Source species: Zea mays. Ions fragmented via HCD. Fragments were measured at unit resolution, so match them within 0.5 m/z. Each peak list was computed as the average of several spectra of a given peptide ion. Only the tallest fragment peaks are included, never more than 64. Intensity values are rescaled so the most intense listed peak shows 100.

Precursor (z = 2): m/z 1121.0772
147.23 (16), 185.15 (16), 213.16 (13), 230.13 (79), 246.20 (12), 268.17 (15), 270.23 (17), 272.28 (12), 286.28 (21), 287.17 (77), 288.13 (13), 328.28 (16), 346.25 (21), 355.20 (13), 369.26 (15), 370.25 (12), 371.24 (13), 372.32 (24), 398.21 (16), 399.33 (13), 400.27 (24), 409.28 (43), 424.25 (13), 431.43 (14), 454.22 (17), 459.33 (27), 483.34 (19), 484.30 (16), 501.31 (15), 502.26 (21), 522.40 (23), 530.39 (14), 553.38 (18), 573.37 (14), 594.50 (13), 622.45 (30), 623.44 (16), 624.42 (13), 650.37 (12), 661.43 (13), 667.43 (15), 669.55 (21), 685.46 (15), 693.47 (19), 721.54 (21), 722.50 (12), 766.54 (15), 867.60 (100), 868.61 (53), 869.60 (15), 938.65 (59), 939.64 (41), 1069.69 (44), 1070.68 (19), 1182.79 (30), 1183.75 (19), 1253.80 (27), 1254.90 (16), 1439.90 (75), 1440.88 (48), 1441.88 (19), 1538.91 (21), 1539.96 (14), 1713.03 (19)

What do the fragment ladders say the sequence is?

The 2+ precursor at m/z 1121.0772 corresponds to a neutral mass of 2240.140 Da.

y-ion series, C-terminus onward, starting at 19.018 (water plus a proton):
y1 147.23: +128.21 = K/Q
y2 246.20: +98.97 = V
y3 409.28: +163.08 = Y
y4 522.40: +113.12 = L/I
y5 669.55: +147.15 = F
y7 867.60: +198.05 = a gap consistent with P + T, or V + V
y8 938.65: +71.05 = A
y9 1069.69: +131.04 = M
y10 1182.79: +113.10 = L/I
y11 1253.80: +71.01 = A
y(n) 1439.90: +186.10 = a gap consistent with W, or A + D, or E + G, or S + V
y(n) 1538.91: +99.01 = V
The gap from the last y ion to the whole peptide (MH+) is 702.24, which corresponds to residues left unassigned

b series, reading in from the N-terminus, initial value a proton (1.007):
b2 230.13: +229.12 = a gap consistent with D + N, or K/Q + T
b3 287.17: +57.04 = G
b4 400.27: +113.10 = L/I
b5 501.31: +101.04 = T

Between the cleavages of b 501.31 and y 1538.91, by the precursor mass: 201.93 = a gap consistent with A + M, or C + V, or D + S, or T + T

Partial sequence: {229.12}GLT{201.93}V{186.10}ALMA{198.05}FLYV(K/Q). I and L are not distinguished.

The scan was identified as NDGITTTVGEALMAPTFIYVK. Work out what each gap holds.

229.12 Da is ND, whose residues add up to 229.070.
201.93 Da is TT, whose residues add up to 202.095.
186.10 Da is GE, whose residues add up to 186.064.
198.05 Da is PT, whose residues add up to 198.100.
Peptide mass: 2240.140 Da (calculated).

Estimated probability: 0.99
Peaks accounted for:
m/z 147.23: y1
m/z 213.16: b2-NH3
m/z 230.13: b2
m/z 246.20: y2
m/z 270.23: b3-NH3
m/z 287.17: b3
m/z 372.32: a4
m/z 400.27: b4
m/z 409.28: y3
m/z 483.34: b5-H2O
m/z 501.31: b5
m/z 522.40: y4
m/z 669.55: y5
m/z 685.46: b7-H2O
m/z 867.60: y7
m/z 868.61: y7+i
m/z 938.65: y8
m/z 939.64: y8+i
m/z 1069.69: y9
m/z 1070.68: y9+i
m/z 1182.79: y10
m/z 1183.75: y10+i
m/z 1253.80: y11
m/z 1254.90: y11+i
m/z 1439.90: y13
m/z 1440.88: y13+i
m/z 1538.91: y14
m/z 1539.96: y14+i